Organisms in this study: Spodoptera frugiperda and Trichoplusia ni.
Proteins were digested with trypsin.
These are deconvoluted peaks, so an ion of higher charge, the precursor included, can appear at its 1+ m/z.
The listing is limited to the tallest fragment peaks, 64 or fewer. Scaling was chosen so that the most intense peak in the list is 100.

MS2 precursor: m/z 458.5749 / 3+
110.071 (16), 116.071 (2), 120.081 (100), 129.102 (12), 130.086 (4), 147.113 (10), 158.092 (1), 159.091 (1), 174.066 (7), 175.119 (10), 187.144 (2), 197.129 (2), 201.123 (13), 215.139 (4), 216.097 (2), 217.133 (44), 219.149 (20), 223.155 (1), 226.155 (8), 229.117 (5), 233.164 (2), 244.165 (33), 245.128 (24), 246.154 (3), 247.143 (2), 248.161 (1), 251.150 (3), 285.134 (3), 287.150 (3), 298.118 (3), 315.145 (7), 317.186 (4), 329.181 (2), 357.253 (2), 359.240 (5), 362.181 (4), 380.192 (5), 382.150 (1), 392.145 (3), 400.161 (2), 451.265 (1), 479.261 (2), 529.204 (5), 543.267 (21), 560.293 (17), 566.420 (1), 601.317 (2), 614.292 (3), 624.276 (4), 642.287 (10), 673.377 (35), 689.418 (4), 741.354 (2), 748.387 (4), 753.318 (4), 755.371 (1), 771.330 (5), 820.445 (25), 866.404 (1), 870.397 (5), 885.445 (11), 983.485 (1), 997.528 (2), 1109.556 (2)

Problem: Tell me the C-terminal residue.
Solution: K (lysine).

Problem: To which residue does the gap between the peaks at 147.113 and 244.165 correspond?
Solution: A gap of 97.052 fits proline (P), residue mass 97.053.

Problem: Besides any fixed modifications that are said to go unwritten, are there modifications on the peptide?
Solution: No.

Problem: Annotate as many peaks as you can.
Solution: {"imm(H)": 110.071, "imm(F)": 120.081, "y1-18": 129.102, "y1-17": 130.086, "y1": 147.113, "a2": 219.149, "y2-18": 226.155, "y2": 244.165, "b2": 247.143, "y3": 357.253, "internal ELH-18": 362.181, "internal ELH": 380.192, "internal FDE": 392.145, "internal HFD": 400.161, "internal VELH": 479.261, "internal HFDE": 529.204, "y5": 601.317, "y6": 748.387, "y7": 885.445, "y9-18": 1109.556}

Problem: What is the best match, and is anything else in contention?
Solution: FVELHFDEIPK (prob. 99%)

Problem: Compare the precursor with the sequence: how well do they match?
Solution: Calculated m/z: 458.5748; error: +0.1 ppm.